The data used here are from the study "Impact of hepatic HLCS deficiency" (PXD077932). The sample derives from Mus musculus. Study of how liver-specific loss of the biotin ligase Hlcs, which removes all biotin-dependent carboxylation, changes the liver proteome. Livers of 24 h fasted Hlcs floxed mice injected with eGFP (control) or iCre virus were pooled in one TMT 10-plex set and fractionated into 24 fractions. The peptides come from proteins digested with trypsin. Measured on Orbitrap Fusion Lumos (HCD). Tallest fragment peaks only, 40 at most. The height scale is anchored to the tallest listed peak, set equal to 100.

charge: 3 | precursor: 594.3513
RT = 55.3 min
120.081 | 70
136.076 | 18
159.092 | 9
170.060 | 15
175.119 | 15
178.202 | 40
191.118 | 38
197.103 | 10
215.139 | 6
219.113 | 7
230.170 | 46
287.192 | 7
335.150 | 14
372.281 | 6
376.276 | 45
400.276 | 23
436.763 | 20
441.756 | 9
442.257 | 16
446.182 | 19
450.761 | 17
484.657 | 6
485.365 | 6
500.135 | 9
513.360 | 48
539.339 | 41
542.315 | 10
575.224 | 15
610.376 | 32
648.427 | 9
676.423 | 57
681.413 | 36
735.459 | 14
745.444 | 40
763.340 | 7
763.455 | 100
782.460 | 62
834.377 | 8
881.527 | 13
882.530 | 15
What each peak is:
Y immonium 136.076
intact tag 230.170
b1 287.192
a2 372.281
y1 376.276
b2 400.276
b6-H2O^2+ 441.756
b6^2+ 450.761
a3 485.365
b3 513.360
y2 539.339
y3 610.376
a4 648.427
b4 676.423
y4 681.413
a5 735.459
b5-H2O 745.444
b5 763.455
y5 782.460
y6 881.527
Sequence: (+229.16)-GLIYSHVTAAYK(+229.16)
Confidence in the match: very strong, 99%
Other candidates: -
Share of listed intensity explained: 64% | Bonds covered: 11 of 11 | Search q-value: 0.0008 | Organism: Mus musculus | Precursor neutral mass: 1780.032 Da